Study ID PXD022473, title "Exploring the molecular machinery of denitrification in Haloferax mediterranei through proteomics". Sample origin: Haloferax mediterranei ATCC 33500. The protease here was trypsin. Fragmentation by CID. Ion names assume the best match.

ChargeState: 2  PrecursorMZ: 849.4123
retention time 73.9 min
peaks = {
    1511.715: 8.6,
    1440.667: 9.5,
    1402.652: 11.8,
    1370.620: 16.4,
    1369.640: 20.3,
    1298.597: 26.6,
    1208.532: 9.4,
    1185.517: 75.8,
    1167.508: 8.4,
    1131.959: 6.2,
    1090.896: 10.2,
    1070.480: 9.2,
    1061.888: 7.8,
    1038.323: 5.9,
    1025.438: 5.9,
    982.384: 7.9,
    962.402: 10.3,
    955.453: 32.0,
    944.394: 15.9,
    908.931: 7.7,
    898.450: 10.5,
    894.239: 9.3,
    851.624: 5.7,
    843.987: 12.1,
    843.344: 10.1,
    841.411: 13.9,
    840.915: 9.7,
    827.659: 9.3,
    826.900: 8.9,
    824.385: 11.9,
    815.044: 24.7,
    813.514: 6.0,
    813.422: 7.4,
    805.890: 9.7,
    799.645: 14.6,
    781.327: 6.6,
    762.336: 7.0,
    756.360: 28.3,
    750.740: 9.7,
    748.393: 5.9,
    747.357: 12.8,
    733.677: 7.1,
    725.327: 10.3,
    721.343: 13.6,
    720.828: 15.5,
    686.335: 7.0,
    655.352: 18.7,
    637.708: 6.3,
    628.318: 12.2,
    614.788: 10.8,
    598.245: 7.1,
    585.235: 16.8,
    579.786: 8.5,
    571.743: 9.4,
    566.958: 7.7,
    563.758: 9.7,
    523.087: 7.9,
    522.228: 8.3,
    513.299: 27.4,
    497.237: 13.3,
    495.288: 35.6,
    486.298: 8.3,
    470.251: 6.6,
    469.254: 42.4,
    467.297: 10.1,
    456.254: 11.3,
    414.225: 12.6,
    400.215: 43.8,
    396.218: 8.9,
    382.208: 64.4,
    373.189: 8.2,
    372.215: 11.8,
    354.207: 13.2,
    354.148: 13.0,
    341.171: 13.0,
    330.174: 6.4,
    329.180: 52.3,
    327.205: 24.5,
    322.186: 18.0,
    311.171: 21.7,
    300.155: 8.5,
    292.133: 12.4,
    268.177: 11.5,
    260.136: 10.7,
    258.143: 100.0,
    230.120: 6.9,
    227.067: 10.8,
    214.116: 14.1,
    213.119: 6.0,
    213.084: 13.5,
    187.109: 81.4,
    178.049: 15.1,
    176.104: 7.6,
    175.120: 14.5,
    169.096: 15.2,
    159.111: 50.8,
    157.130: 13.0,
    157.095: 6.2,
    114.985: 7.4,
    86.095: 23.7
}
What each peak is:
| m/z | ion |
|---|---|
| 175.120 | y1 +R |
| 322.186 | y2 +F |
| 469.254 | y3 +F |
| 655.352 | y5 +SV |
| 841.411 | y7 +GE |
| 898.450 | y8 +G |
| 955.453 | y9 +G |
| 1070.480 | y10 +D |
| 1185.517 | y11 +D |
| 1298.597 | y12 +I |
| 1369.640 | y13 +A |
| 1440.667 | y14 +A |
| 720.828 | y14++ |
| 1511.715 | y15 +A |
| 756.360 | y15++ |
| 805.890 | y16++ +V |
| 187.109 | b2 +SV |
| 258.143 | b3 +A |
| 329.180 | b4 +A |
| 400.215 | b5 +A |
| 513.299 | b6 +I |
| 628.318 | b7 +D |
| 824.385 | y7-NH3 |
| 1167.508 | y11-H2O |
| 747.357 | y15-H2O++ |
| 169.096 | b2-H2O |
| 311.171 | b4-H2O |
| 382.208 | b5-H2O |
| 495.288 | b6-H2O |
| 1025.438 | b12-H2O |
| 159.111 | a2 |
| 214.116 | internal-AAA |
| 300.155 | internal-AID |
| 86.095 | L/I immonium |
Peptide: SVAAAIDDGGGESVFFR
Chance of being right: 0.99
Modified residues: none
Molecular formula: C74H112N20O26
Theoretical neutral mass: 1696.8057 Da
Precursor mass error: +2.6 ppm
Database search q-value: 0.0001
Neutral mass: 1696.810 Da